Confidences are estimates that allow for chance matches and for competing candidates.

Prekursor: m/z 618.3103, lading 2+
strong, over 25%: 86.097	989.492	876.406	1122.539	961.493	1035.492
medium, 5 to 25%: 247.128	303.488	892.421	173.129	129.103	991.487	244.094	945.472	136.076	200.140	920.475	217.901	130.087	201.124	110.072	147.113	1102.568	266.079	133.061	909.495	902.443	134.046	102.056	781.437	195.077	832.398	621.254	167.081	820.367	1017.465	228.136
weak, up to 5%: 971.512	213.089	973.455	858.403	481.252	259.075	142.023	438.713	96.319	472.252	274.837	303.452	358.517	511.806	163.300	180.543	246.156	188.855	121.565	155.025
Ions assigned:
86.097  imm L/I
134.046  y1
173.129  a2
201.124  b2
247.128  y2
438.713  b8(2+)
858.403  b8-H2O
876.406  b8
902.443  y8-H2O
920.475  y8
961.493  a9
989.492  b9
1017.465  y9-H2O
1035.492  y9
1102.568  b10
1122.539  y10
What it could be:
#1 ISDSDRTTILD, probability 99%
Mods: none | Chemical formula: C50H86N14O22 | Calculated mass: 1234.6041 Da | Precursor mass error: +1.6 ppm | Intensity explained: 58% | Bonds covered: 6 of 10 | Source protein: Heat shock 70 kDa protein cognate 4 (Hsc70-4, P11147) | Termini: one end was not made by the enzyme

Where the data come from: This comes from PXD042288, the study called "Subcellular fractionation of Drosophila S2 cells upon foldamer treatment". organism=Drosophila melanogaster. Recorded for this sample: material: cultured cells; medium: Schneider's Drosophila medium; time: 48 h. The sample was digested using trypsin. The spectra come from Q Exactive HF, and fragmentation was by HCD.